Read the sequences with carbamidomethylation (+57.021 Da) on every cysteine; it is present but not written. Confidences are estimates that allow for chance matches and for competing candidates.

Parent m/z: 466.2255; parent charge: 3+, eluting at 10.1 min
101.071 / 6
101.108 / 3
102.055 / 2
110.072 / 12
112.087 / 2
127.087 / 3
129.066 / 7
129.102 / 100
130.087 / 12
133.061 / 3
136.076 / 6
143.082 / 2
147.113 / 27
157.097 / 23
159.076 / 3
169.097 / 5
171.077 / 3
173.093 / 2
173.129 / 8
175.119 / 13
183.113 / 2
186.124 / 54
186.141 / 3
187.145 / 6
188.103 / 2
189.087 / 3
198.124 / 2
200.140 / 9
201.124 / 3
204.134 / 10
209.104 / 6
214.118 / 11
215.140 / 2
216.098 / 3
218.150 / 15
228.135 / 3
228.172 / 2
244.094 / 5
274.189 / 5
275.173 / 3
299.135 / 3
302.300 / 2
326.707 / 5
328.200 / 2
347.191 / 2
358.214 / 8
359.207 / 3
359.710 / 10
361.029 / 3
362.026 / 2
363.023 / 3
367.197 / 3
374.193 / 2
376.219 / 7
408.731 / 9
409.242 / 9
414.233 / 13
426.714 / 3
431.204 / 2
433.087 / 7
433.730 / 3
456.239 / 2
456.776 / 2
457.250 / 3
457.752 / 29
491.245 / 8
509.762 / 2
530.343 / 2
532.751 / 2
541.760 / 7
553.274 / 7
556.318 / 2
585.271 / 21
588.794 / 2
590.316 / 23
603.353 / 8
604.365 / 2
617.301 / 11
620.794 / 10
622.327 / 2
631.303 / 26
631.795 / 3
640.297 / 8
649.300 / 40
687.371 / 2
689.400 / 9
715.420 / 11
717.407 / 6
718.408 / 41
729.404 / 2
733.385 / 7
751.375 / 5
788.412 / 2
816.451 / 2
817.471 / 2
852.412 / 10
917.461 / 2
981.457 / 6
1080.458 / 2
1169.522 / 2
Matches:
1) VGASTETEM(ox)KEAK (99%)
PTMs: oxidation on M9 | Calculated mass: 1395.6552 Da | Explained intensity: 42% | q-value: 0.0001 | Stretches of unproven order: M9-K10
Fragment assignments:
Imm-K: 101.108
Imm-E: 102.055
a2: 129.102
y1-NH3: 130.087
y1: 147.113
b2: 157.097
a3: 200.140
y2-NH3: 201.124
internal GAS: 216.098
y2: 218.150
b3: 228.135
y3: 347.191
y7²⁺: 426.714
y9-H2O²⁺: 532.751
y9²⁺: 541.760
y10-CH4SO²⁺: 553.274
y10²⁺: 585.271
y11-CH4SO²⁺: 588.794
y12-CH4SO²⁺: 617.301
y11²⁺: 620.794
y5: 622.327
y12-H2O²⁺: 640.297
y12²⁺: 649.300
y6-CH4SO: 687.371
y6: 751.375
y7-CH4SO: 788.412
y7: 852.412
y8-CH4SO: 917.461
y8: 981.457
y10: 1169.522

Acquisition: The protein sample was treated with trypsin for digestion.